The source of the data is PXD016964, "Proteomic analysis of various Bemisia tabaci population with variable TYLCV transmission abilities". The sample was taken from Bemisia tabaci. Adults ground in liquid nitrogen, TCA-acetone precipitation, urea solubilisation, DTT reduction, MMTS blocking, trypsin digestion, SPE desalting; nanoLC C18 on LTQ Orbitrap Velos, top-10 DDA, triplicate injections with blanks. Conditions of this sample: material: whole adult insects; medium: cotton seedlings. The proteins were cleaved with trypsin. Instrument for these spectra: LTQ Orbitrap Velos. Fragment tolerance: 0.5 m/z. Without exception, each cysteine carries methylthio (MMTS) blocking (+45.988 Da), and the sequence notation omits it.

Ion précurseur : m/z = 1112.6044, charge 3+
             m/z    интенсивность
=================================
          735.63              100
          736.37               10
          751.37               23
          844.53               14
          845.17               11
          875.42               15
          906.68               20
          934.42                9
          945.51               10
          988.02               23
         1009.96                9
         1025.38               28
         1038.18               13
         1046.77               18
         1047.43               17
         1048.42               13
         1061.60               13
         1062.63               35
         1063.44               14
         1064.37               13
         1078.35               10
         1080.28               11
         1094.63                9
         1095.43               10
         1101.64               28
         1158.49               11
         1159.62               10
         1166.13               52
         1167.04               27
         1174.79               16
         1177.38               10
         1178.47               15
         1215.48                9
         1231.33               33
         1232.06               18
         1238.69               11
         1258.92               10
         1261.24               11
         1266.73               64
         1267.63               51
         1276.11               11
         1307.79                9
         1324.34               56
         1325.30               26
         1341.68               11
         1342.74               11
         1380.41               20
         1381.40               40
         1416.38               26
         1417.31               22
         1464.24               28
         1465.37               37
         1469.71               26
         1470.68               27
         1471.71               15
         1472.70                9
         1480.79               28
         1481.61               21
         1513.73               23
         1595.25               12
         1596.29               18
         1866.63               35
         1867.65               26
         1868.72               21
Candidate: CLIEALDAIQPPSRPTDKPLRLPLQDVYK
Estimated confidence: confident, 99%
Not ruled out: nothing close
Molecular formula: C149H247N39O43S2
Theoretical neutral mass: 3334.7781 Da
Share of listed intensity explained: 40%
Measured neutral mass: 3334.791 Da
Order taken from the database: C1-I3, A5-L6, Q10-D17, L20-D26
Fragment ions: 735.63 [b20 3+ or y12 2+], 1266.73 [y22 2+], 1324.34 [y23 2+], 1866.63 [b17], 1231.33 [y21 2+], 1464.24 [b26 2+], 1480.79 [y26 2+], 1470.68 [y12 iso1], 1469.71 [y12], 1416.38 [y25 2+], 1867.65 [b17 iso1], 1513.73 [b27 2+], 1380.41 [b13-NH3 or y24 2+], 1046.77 [b19 2+], 1174.79 [y20 2+], 1595.25 [b28 2+], 1341.68 [y11]